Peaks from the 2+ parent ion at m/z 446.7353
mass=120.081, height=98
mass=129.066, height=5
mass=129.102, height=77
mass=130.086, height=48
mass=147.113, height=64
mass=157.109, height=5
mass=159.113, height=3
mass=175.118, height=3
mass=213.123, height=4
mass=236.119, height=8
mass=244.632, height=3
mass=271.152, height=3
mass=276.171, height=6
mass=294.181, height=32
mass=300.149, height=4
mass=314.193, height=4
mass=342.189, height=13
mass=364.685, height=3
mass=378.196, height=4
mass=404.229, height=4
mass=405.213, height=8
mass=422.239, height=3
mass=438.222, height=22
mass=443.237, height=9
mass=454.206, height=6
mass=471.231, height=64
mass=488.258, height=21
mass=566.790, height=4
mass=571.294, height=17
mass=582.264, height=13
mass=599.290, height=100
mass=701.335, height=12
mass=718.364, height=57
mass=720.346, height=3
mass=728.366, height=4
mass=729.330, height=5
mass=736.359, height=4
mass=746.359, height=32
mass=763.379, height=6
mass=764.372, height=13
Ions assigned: 147.113 = y1 +K, 294.181 = y2 +F, 422.239 = y3 +Q, 736.359 = y6 +NAE, 271.152 = b2 +RN, 342.189 = b3 +A, 471.231 = b4 +E, 236.119 = b4^2+, 599.290 = b5 +Q, 300.149 = b5^2+, 746.359 = b6 +F, 129.102 = y1-H2O, 130.086 = y1-NH3, 276.171 = y2-H2O, 404.229 = y3-H2O, 405.213 = y3-NH3, 454.206 = b4-NH3, 582.264 = b5-NH3, 729.330 = b6-NH3, 314.193 = a3, 443.237 = a4, 571.294 = a5, 718.364 = a6, 438.222 = prec-NH3^2+, 120.081 = imm F
Proposed sequence: RNAEQFK
Match probability: 0.99
Chemical formula: C38H61N13O12; Monoisotopic mass: 891.4563 Da; Mass error: -0.2 ppm; Bond coverage: 6 of 6; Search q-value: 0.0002

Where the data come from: Single run from the rat cardiomyoblast cell line H9c2, labelled GA. The sample: strain: H9c2. The digestion used trypsin. Fragmentation method: HCD.